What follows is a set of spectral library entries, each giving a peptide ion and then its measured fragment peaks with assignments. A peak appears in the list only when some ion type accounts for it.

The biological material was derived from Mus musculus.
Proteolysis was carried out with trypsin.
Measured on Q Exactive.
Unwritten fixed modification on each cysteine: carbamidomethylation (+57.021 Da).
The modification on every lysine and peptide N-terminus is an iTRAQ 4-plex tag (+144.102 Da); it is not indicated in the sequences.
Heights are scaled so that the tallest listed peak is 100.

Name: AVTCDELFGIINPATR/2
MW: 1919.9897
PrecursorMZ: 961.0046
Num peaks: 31
120.080 10 immonium F
133.043 8 immonium C(cam)
145.109 46 whole tag
158.092 10 y1-NH3+
175.119 51 y1+
188.150 43 a1+
212.103 10 int(NP)
216.146 100 b1+
259.140 12 y2-NH3+
287.220 18 a2+
315.215 42 b2+
398.253 27 b3-H2O+
416.263 14 b3+
427.229 25 y4-NH3+
444.256 48 y4+
541.273 15 y5-NH3+
558.300 20 y5+
671.383 21 y6+
691.321 55 b5+
784.466 9 y7+
792.368 10 a6+
820.364 49 b6+
841.489 38 y8+
915.429 7 b7-H2O+
933.450 20 b7+
988.559 38 y9+
1101.644 22 y10+
1230.680 35 y11+
1345.713 14 y12+
1505.740 14 y13+
1606.801 15 y14+
Confidence: confident